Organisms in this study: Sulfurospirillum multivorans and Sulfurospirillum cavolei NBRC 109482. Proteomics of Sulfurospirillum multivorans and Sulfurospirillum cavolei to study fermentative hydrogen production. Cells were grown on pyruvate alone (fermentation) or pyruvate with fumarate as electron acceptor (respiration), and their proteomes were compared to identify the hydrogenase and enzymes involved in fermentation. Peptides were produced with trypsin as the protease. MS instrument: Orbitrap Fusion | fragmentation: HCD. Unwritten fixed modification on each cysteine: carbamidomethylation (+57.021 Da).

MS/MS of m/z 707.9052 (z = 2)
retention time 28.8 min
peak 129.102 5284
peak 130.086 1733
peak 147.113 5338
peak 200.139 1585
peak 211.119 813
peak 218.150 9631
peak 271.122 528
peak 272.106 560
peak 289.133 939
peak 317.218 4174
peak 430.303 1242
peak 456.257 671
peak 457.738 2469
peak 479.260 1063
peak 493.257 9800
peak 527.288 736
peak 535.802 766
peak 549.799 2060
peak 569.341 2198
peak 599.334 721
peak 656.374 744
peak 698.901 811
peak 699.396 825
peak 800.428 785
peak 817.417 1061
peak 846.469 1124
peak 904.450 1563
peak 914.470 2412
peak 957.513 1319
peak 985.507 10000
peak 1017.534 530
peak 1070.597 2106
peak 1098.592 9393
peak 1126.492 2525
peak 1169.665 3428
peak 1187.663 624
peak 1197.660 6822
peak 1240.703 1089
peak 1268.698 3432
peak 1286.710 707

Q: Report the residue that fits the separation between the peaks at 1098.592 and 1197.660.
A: With a residue mass of 99.068, valine (V) matches the gap of 99.068.

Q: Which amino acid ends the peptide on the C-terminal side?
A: K, that is, lysine.

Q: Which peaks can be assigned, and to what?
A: 985.507 = b10; 493.257 = b10(2+); 218.150 = y2; 1098.592 = b11; 1197.660 = b12; 147.113 = y1; 129.102 = y1-H2O; 317.218 = y3; 1268.698 = b13; 1169.665 = a12; 457.738 = b9(2+); 914.470 = b9; 569.341 = b5; 1070.597 = a11; 549.799 = b11(2+); 130.086 = y1-NH3; 200.139 = y2-H2O; 957.513 = a10; 430.303 = y4; 846.469 = y9; 1240.703 = a13; 699.396 = p-NH3(2+); 211.119 = b2-NH3; 698.901 = p-H2O(2+); 800.428 = b8; 656.374 = b6; 599.334 = b12(2+); 456.257 = b4; 1187.663 = y12

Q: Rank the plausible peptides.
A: AREVISSGNALVAK, secure, 99%

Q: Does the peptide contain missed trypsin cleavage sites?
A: Yes; the enzyme missed 1, after R2.

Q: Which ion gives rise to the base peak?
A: The peak at m/z 985.507 is b10: the first 10 residues (AREVISSGNA), charge 1+.